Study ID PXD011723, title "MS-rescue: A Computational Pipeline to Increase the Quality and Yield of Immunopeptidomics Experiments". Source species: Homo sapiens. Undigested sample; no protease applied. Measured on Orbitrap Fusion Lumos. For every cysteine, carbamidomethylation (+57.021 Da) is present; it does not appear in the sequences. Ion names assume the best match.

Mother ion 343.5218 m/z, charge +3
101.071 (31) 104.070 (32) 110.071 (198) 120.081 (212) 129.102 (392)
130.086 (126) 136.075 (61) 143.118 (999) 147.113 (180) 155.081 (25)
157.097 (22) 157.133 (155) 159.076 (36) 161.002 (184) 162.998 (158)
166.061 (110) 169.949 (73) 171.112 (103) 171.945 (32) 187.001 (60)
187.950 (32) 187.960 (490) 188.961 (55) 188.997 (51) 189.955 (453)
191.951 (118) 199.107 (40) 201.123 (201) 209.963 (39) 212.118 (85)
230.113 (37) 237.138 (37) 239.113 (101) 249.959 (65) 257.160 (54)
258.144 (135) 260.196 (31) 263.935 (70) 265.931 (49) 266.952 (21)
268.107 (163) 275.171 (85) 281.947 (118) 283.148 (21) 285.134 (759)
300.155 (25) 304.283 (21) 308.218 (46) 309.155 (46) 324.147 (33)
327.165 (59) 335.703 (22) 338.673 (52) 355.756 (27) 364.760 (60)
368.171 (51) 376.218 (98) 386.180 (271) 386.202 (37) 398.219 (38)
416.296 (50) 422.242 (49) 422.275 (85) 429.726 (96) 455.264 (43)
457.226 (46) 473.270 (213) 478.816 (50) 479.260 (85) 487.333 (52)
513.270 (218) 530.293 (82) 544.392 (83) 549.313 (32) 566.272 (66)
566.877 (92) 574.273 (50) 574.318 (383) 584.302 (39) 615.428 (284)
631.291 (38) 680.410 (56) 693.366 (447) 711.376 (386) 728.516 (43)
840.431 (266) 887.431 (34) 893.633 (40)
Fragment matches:
* 147.113 = y1
* 275.171 = y2
* 376.218 = y3
* 473.270 = y4
* 237.138 = y4^2
* 574.318 = y5
* 711.376 = y6
* 429.726 = y7^2
* 171.112 = b2
* 129.102 = y1-H2O
* 130.086 = y1-NH3
* 257.160 = y2-H2O
* 258.144 = y2-NH3
* 455.264 = y4-H2O
* 693.366 = y6-H2O
* 840.431 = y7-H2O
* 143.118 = a2
* 300.155 = int TPT
* 309.155 = int PTQ-H2O
* 327.165 = int PTQ
* 368.171 = int FHT-H2O
* 386.180 = int FHT
* 398.219 = int LFH
* 101.071 = Q immonium
* 110.071 = H immonium
* 120.081 = F immonium
Call: GLFHTPTQK
Confidence: 99%
Also possible: none
PTMs: none | Formula: C47H73N13O13 | Intensity explained: 46% | Bonds covered: 7 of 8 | Protein match: E3 ubiquitin-protein ligase pellino homolog 2 (PELI2, Q9HAT8) | Organism: Homo sapiens | Residues the ladder does not order: G1-L2